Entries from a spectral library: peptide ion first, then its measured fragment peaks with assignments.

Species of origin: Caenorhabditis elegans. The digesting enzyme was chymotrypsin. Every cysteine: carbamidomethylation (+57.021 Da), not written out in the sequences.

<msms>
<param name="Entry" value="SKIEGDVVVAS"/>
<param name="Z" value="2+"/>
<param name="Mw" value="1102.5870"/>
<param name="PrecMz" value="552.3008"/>
<mz>106.050 110.071 115.087 120.081 129.066 129.102 130.050 131.082 133.061 136.076 141.066 143.118 157.098 159.077 165.054 169.133 171.113 171.149 177.087 177.103 182.081 187.108 196.145 201.087 201.124 205.097 207.113 211.119 214.155 215.103 224.140 226.155 229.119 240.135 242.150 244.093 244.166 247.108 258.145 263.140 272.124 275.104 279.135 281.150 293.114 300.156 311.125 311.209 324.203 329.219 353.182 371.193 387.243 401.167 415.182 424.209 428.288 458.262 477.764 482.226 482.599 485.776 491.594 500.236 514.251 515.283 516.246 534.256 560.281 564.242 574.280 582.361 584.316 612.299 616.296 624.366 630.310 642.346 670.344 686.852 699.344 701.383 711.369 715.364 722.891 729.379 769.414 789.391 800.449 810.438 827.454 828.447 831.455 855.444 869.476 888.461 927.515 971.547 1018.509 1085.562</mz>
<intensity>0.099 0.053 0.027 0.250 0.054 0.472 0.030 0.030 0.042 0.315 0.032 0.081 0.028 0.114 0.190 0.040 0.148 0.031 0.234 0.174 0.508 0.040 0.526 0.040 0.065 0.053 0.045 0.107 0.856 0.026 0.610 0.144 0.026 0.051 0.453 0.036 0.041 0.329 0.069 0.026 0.109 0.035 0.043 0.071 1.000 0.045 0.066 0.038 0.026 0.029 0.438 0.474 0.029 0.056 0.031 0.027 0.041 0.044 0.038 0.035 0.027 0.028 0.062 0.084 0.026 0.043 0.040 0.749 0.071 0.073 0.132 0.049 0.195 0.064 0.034 0.051 0.136 0.029 0.035 0.109 0.049 0.038 0.067 0.049 0.065 0.406 0.053 0.030 0.072 0.085 0.028 0.529 0.029 0.076 0.029 0.034 0.091 0.167 0.056 0.055</intensity>
<annotation>"y1" "" "" "" "" "" "" "" "" "" "" "" "" "y2-18" "" "" "" "" "y2" "" "" "" "" "" "" "" "" "" "" "" "" "" "" "" "" "" "" "" "b5^2+" "" "" "" "" "" "" "" "" "b3-18" "" "b3" "" "" "" "" "" "" "" "b4" "" "" "" "" "" "" "" "b5" "" "" "" "" "" "" "" "b6-18" "" "" "b6" "" "" "" "" "a7" "b7-18" "" "" "b7" "" "" "a8" "b8-18" "" "b8" "" "" "" "y9" "b9" "" "" ""</annotation>
</msms>
Conf.: firm

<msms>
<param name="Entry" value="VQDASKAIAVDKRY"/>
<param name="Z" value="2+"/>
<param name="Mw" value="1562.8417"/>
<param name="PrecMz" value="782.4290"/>
<mz>136.076 157.061 157.076 157.109 165.055 171.077 174.089 175.087 182.081 185.055 185.071 185.128 189.088 198.123 202.082 210.025 211.109 216.135 216.409 217.082 226.083 226.119 226.156 228.135 244.093 244.130 252.133 255.077 258.124 268.177 272.102 283.129 286.103 286.120 297.157 303.214 313.152 331.162 343.162 351.110 354.140 359.120 369.180 383.136 386.148 401.146 404.156 414.199 466.278 473.235 513.216 529.207 547.201 547.432 557.211 569.575 575.833 613.283 644.231 668.867 672.773 680.370 682.356 687.252 689.271 689.811 700.309 706.891 718.355 720.268 733.397 738.280 749.406 772.314 791.329 799.450 815.344 863.781 864.496 877.353 926.378 928.492 935.534 972.484 1063.626 1150.661 1160.476 1214.634 1221.697 1224.637 1241.661 1336.725 1369.767 1385.715 1397.746 1415.767 1446.762 1481.781 1498.809 1544.807</mz>
<intensity>0.096 0.115 0.062 0.038 0.085 0.050 0.210 0.396 0.230 0.041 0.054 0.051 0.055 0.044 0.113 0.036 0.092 0.151 0.038 0.044 0.043 0.044 0.038 0.176 0.140 0.079 0.042 0.035 0.090 0.067 0.049 0.055 0.053 0.058 0.045 0.131 0.062 0.066 0.210 0.038 0.048 0.037 0.048 0.042 0.047 0.099 0.054 0.083 0.682 0.043 0.048 0.044 0.054 0.041 0.131 0.039 0.051 0.109 0.065 0.042 0.062 0.045 0.047 0.041 0.067 0.038 0.055 0.044 0.154 0.101 0.076 0.155 0.146 0.046 0.046 0.053 0.069 0.038 0.272 0.048 0.057 0.067 0.438 0.052 0.150 0.295 0.070 0.053 0.074 0.040 0.044 0.269 0.105 0.080 0.045 0.189 0.076 0.137 1.000 0.055</intensity>
<annotation>"immonium Y" "" "" "" "" "" "" "" "y1" "" "" "" "" "" "" "" "b2-17" "" "" "" "" "" "" "b2" "" "" "" "" "" "" "" "" "" "" "" "" "" "" "b3" "" "" "" "" "" "" "" "" "b4" "y3" "" "" "" "" "" "" "" "y10^2+" "" "" "y12^2+" "" "y5" "b7-18" "" "" "" "" "" "" "" "y6-18" "" "" "" "" "" "" "" "y7" "" "" "" "y8" "" "y9" "y10" "" "" "y11" "" "" "y12" "" "" "" "" "y13-18" "" "" ""</annotation>
</msms>
Conf.: firm

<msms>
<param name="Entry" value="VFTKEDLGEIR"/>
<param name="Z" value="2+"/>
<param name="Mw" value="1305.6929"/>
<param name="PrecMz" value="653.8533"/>
<mz>120.081 129.102 158.093 175.119 185.129 187.072 195.113 212.140 219.150 221.129 229.119 230.150 240.135 247.145 249.124 258.146 271.177 286.141 288.204 300.156 302.187 330.182 341.183 348.193 359.193 359.211 373.173 377.219 415.183 417.247 457.242 458.275 474.222 474.268 488.252 506.262 526.216 541.310 544.227 570.326 587.353 621.290 644.327 664.306 672.322 682.316 685.350 702.380 720.357 755.358 773.371 785.405 813.411 831.422 841.407 886.452 894.396 941.506 942.492 959.517 1016.538 1019.506 1042.555 1052.539 1060.564 1070.550 1189.624 1207.634 1288.693</mz>
<intensity>0.230 0.322 0.020 0.135 0.013 0.011 0.018 0.074 0.463 0.050 0.012 0.224 0.036 0.254 0.048 0.011 0.046 0.020 0.341 0.025 0.012 0.010 0.024 0.041 0.029 0.020 0.019 0.016 0.022 0.022 0.016 0.011 0.032 0.196 0.016 0.021 0.013 0.046 0.022 0.016 0.620 0.016 0.012 0.014 0.021 0.014 0.020 0.484 0.025 0.010 0.025 0.011 0.099 1.000 0.012 0.014 0.023 0.011 0.050 0.668 0.042 0.012 0.095 0.013 0.742 0.033 0.070 0.191 0.044</intensity>
<annotation>"immonium F" "" "y1-17" "y1" "" "internal GE" "" "internal TK-18" "a2" "internal FT-28" "internal DL" "internal TK" "internal KE-18" "b2" "internal FT" "internal KE" "y2-17" "internal DLG" "y2" "internal LGE" "" "b3-18" "internal TKE-18" "b3" "internal TKE" "internal FTK-18" "internal KED" "internal FTK" "internal EDLG" "y3" "y4-17" "b4-18" "internal TKED" "y4" "" "internal FTKE" "" "" "" "y5-17" "y5" "" "" "" "" "" "y6-17" "y6" "b6" "" "" "" "y7-18" "y7" "" "" "" "y8-18" "y8-17" "y8" "" "b9" "y9-18" "" "y9" "" "y10-18" "y10" ""</annotation>
</msms>
Conf.: firm